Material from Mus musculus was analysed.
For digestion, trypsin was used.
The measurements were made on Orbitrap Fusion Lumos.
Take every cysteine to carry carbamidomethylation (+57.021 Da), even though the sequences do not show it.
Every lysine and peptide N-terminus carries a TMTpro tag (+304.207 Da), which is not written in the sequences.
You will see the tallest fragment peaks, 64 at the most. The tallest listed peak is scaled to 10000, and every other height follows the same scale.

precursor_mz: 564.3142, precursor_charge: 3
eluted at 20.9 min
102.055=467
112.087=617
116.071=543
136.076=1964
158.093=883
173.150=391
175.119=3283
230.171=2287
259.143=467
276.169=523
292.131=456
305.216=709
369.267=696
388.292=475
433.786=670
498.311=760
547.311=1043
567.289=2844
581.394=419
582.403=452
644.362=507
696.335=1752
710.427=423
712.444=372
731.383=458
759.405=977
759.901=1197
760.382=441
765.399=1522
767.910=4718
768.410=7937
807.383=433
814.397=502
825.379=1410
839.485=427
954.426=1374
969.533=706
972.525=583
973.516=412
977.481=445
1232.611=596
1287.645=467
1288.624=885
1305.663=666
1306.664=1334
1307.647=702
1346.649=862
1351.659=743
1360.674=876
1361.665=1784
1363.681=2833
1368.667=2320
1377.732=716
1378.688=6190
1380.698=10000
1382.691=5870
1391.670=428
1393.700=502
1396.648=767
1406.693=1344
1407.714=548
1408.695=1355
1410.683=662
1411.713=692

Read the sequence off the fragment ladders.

The precursor is at m/z 564.3142, its charge is 3+, and its neutral mass is 1689.921 Da.

The y series is read from the C-terminus and starts from water plus a proton (19.018):
y1 175.119: +156.101 = R
y2 276.169: +101.050 = T
y4 567.289: +291.120 = a gap that may be Q + Y (this step gives no order)
y5 696.335: +129.046 = E
y6 825.379: +129.044 = E
y7 954.426: +129.047 = E
Going from the last y ion to the whole peptide (MH+): 736.50 = K(+304.21) with the terminal +304.21

These steps get as far as KEEE{291.120}TR, leaving the gaps open.

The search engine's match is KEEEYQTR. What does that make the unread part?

291.120: YQ, 291.122 by calculation
Total: 1689.918 Da calculated, 1689.921 Da from the precursor.

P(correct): 99%
Fragment ions:
immonium E: 102.055
immonium R-NH3: 112.087
immonium Y: 136.076
y1-NH3: 158.093
y1: 175.119
y2-NH3: 259.143
y2: 276.169
cleaved tag: 305.216
b1^2+: 369.267
b2^2+: 433.786
b3^2+: 498.311
y4: 567.289
b5^2+: 644.362
y5: 696.335
y6: 825.379
y7: 954.426